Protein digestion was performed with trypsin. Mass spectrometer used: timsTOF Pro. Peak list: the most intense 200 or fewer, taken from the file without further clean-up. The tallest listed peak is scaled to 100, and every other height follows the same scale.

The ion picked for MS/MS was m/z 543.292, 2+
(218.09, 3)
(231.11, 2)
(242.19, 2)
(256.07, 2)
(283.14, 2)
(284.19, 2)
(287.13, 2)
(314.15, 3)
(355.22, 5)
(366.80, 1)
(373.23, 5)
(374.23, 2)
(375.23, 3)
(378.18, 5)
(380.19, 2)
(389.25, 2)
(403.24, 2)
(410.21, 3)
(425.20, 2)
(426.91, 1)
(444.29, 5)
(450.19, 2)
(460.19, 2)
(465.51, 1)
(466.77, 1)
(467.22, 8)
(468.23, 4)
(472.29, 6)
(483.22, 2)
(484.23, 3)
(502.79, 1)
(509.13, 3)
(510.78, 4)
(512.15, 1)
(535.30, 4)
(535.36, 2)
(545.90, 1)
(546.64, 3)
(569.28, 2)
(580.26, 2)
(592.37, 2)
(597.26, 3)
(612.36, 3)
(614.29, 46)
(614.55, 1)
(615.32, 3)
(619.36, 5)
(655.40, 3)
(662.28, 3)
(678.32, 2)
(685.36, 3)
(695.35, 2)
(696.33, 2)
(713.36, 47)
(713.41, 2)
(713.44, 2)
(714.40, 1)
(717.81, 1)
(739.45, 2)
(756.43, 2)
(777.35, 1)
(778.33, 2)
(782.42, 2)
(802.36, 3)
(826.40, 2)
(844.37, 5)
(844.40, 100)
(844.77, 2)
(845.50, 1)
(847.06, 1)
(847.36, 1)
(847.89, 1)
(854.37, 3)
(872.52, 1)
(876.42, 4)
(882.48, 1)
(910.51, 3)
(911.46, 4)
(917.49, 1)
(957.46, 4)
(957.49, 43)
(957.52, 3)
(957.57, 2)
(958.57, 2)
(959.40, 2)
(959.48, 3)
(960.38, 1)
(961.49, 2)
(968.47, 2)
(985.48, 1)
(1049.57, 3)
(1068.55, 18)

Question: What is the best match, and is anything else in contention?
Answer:
* KLMVFYER (very high, 99%)

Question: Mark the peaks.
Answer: 467.22 -> y3 | 614.29 -> y4 | 713.36 -> y5 | 844.40 -> y6 | 957.49 -> y7 | 242.19 -> b2 | 373.23 -> b3 | 472.29 -> b4 | 619.36 -> b5 | 782.42 -> b6 | 911.46 -> b7 | 287.13 -> y2-NH3 | 450.19 -> y3-NH3 | 597.26 -> y4-NH3 | 695.35 -> y5-H2O | 696.33 -> y5-NH3 | 826.40 -> y6-H2O | 355.22 -> b3-H2O | 378.18 -> internal-MVF | 410.21 -> internal-VFY | 374.23 -> b3 isotope | 468.23 -> y3 isotope